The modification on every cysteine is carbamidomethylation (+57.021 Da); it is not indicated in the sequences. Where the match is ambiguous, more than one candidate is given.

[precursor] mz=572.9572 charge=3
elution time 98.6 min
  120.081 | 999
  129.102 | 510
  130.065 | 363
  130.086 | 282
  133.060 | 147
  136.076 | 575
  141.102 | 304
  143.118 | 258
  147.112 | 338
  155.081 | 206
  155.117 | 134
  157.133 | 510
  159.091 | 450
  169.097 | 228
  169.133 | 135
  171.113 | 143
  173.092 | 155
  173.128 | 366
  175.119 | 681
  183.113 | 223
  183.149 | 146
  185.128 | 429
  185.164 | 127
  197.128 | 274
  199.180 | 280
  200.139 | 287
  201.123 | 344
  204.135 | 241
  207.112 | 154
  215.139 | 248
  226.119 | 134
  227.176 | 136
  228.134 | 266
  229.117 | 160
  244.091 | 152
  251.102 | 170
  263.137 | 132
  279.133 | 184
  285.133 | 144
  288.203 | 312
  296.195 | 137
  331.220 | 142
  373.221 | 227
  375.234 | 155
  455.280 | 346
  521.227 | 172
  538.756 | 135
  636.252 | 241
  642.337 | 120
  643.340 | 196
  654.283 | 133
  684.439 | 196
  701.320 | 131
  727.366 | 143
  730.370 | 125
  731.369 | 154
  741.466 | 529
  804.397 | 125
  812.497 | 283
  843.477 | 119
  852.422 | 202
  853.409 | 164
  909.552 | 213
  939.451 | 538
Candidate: LALLDN[+0.9840]HSSEFNVTR
Reliability: 0.65
Runners-up: none close
Peak assignments:
  120.081 | 999 [imm. F]
  129.102 | 510 [?]
  130.065 | 363 [?]
  130.086 | 282 [?]
  133.060 | 147 [?]
  136.076 | 575 [?]
  141.102 | 304 [?]
  143.118 | 258 [?]
  147.112 | 338 [?]
  155.081 | 206 [?]
  155.117 | 134 [?]
  157.133 | 510 [a2]
  159.091 | 450 [?]
  169.097 | 228 [?]
  169.133 | 135 [?]
  171.113 | 143 [?]
  173.092 | 155 [?]
  173.128 | 366 [?]
  175.119 | 681 [y1]
  183.113 | 223 [?]
  183.149 | 146 [?]
  185.128 | 429 [b2]
  185.164 | 127 [?]
  197.128 | 274 [?]
  199.180 | 280 [?]
  200.139 | 287 [?]
  201.123 | 344 [?]
  204.135 | 241 [?]
  207.112 | 154 [?]
  215.139 | 248 [?]
  226.119 | 134 [?]
  227.176 | 136 [?]
  228.134 | 266 [?]
  229.117 | 160 [?]
  244.091 | 152 [?]
  251.102 | 170 [?]
  263.137 | 132 [?]
  279.133 | 184 [?]
  285.133 | 144 [?]
  288.203 | 312 [?]
  296.195 | 137 [?]
  331.220 | 142 [?]
  373.221 | 227 [?]
  375.234 | 155 [y3]
  455.280 | 346 [?]
  521.227 | 172 [?]
  538.756 | 135 [y9++]
  636.252 | 241 [?]
  642.337 | 120 [?]
  643.340 | 196 [?]
  654.283 | 133 [?]
  684.439 | 196 [?]
  701.320 | 131 [y12-H2O++]
  727.366 | 143 [?]
  730.370 | 125 [?]
  731.369 | 154 [?]
  741.466 | 529 [?]
  804.397 | 125 [?]
  812.497 | 283 [?]
  843.477 | 119 [?]
  852.422 | 202 [y7]
  853.409 | 164 [?]
  909.552 | 213 [?]
  939.451 | 538 [y8]

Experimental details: Source species: Mus musculus. Recorded for this sample: genotype: wild type. The digest was prepared with trypsin. How were the spectra acquired? On Q Exactive Plus, using HCD.